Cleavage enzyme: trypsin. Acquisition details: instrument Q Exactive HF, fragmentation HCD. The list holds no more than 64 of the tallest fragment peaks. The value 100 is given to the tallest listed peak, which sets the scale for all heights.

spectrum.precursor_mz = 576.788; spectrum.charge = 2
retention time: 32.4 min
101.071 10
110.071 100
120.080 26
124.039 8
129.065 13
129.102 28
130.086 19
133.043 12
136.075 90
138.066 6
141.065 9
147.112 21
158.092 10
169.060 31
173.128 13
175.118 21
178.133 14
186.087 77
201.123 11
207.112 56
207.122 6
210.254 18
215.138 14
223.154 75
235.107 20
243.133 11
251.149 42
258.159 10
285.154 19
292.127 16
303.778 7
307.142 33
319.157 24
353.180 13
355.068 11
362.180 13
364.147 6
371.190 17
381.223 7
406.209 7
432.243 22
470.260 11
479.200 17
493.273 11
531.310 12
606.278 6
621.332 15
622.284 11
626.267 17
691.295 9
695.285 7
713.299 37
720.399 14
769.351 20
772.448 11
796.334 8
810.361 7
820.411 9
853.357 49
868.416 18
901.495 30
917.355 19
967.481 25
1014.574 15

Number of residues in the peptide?
Residues: 10.

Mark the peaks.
[(101.07, "imm Q"), (120.08, "imm F"), (129.10, "y1-H2O"), (130.09, "y1-NH3"), (133.04, "imm C(cam)"), (147.11, "y1"), (158.09, "a2"), (169.06, "b2-NH3"), (186.09, "b2"), (285.15, "b3"), (307.14, "y2"), (364.15, "FDT internal"), (406.21, "y3"), (622.28, "y5"), (769.35, "y6"), (868.42, "y7"), (967.48, "y8")]

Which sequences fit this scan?
1. GQVVFDTVC[Carbamidomethyl]K 99%
Likely also present: HIEIQVLGDK, 2+, precursor 576.32. Ions: b2 251.15, y3 319.16, y4 432.24, b4 493.27, y5 531.31, b5 621.33, b6 720.40, y7 772.45, y8 901.50, y9 1014.57